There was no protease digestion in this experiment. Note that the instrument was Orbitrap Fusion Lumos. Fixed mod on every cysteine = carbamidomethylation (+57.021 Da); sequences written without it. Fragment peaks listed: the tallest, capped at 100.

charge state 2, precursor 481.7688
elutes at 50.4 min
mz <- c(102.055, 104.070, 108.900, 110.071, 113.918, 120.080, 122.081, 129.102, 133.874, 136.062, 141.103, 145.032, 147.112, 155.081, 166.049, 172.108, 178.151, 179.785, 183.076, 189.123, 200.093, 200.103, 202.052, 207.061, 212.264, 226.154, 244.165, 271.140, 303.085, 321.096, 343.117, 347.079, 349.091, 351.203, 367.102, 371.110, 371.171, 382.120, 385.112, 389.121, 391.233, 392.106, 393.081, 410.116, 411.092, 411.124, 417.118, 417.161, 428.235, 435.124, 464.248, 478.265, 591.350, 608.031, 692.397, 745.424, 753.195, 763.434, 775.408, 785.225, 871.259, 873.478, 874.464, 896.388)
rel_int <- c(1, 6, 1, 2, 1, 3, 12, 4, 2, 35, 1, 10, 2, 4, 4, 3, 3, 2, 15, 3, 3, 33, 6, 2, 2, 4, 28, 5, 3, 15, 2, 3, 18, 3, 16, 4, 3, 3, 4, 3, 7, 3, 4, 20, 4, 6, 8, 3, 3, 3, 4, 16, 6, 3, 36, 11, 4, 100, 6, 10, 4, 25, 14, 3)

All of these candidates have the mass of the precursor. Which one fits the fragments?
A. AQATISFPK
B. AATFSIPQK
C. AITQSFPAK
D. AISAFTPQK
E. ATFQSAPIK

Answer: A
In terms of matched b and y ions, the counts are 9 for A, 1 for B, 1 for C, 1 for D and 1 for E.

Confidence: 99%
Annotation: imm. F (120.080); y(1)-H2O+ (129.102); y(1)+ (147.112); a(2)+ (172.108); b(2)-NH3+ (183.076); b(2)+ (200.103); y(2)-H2O+ (226.154); y(2)+ (244.165); b(3)+ (271.140); y(3)+ (391.233); y(4)+ (478.265); y(5)+ (591.350); y(6)+ (692.397); y(7)-H2O+ (745.424); y(7)+ (763.434); y(8)-H2O+ (873.478); y(8)-NH3+ (874.464)